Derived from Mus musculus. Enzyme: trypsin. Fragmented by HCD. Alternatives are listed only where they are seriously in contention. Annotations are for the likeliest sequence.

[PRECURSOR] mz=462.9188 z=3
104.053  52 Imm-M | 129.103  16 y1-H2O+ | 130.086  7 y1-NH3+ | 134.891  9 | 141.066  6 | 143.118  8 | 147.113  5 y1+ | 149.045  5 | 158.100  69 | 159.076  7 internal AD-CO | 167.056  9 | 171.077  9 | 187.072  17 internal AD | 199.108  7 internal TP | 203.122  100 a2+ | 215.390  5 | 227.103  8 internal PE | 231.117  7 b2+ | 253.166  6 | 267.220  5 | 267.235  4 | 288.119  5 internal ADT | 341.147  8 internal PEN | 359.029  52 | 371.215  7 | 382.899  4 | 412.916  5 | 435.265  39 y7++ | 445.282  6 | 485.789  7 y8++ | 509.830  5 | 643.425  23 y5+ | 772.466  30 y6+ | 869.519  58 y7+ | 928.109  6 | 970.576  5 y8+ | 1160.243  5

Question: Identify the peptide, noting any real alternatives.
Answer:
  MVADTPENLRLK (0.99)

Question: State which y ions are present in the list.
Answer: y1, y5, y6, y7 and y8.

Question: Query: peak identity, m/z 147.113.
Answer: The identity of the m/z 147.113 peak is y1+: the last residue (K), charge 1+.

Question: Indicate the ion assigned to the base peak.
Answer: Ion a2+ is the peak at m/z 203.122: the first 2 residues (MV), charge 1+, minus CO.

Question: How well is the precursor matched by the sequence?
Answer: Compared with the calculated m/z (462.9185), the error amounts to +0.6 ppm.